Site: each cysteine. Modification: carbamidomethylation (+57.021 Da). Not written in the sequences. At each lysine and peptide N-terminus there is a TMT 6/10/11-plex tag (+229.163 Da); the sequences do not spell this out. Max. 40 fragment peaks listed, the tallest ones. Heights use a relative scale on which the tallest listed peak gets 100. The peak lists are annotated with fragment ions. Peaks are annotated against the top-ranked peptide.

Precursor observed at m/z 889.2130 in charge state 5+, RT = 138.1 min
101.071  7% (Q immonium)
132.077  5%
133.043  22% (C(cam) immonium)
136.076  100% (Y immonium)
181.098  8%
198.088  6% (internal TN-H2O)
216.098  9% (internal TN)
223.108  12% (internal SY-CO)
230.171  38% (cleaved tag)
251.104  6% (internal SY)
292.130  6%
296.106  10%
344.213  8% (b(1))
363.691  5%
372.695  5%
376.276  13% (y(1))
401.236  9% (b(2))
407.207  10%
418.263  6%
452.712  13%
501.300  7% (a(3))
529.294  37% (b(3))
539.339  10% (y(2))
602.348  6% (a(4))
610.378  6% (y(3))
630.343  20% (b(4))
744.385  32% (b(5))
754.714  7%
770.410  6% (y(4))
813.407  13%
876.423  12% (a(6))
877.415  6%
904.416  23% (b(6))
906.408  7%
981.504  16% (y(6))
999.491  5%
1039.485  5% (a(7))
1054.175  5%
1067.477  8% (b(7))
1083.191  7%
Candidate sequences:
#1 NGQTNCYQ(-17.03)SYSTMSITDCRETGSSKYPNCAYK: unlikely, 30%
Observed mass: 4441.029 Da

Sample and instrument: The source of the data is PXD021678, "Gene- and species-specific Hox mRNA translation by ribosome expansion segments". The sample was taken from Mus musculus. Sample details: strain: C3H/10T1/2; material: cell lysate; extract: 4xS1m aptamer RNA pulldown, RNase A eluate. Proteins were proteolysed with trypsin. Data were collected with HCD fragmentation on LTQ Orbitrap Elite.